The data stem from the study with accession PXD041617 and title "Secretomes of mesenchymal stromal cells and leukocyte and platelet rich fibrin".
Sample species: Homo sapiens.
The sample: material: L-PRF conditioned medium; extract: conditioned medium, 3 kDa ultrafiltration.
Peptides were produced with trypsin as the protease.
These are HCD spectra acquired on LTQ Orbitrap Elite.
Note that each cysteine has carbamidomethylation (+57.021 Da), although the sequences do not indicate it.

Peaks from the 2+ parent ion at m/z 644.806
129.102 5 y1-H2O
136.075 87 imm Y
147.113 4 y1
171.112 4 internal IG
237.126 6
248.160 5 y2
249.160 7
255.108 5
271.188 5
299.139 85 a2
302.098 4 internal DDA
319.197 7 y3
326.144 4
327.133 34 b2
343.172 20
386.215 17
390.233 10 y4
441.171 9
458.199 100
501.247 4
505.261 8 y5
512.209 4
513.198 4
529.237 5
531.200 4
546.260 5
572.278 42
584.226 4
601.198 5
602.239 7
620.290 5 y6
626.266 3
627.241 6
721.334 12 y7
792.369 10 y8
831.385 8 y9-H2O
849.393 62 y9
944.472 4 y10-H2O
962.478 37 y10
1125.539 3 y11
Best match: YYIGATDDAATK - 99%
Calculated monoisotopic mass: 1287.5983 Da; Share of listed intensity explained: 60%; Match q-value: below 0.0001; From protein: Mesencephalic astrocyte-derived neurotrophic factor (MANF, P55145); Stretches of unproven order: none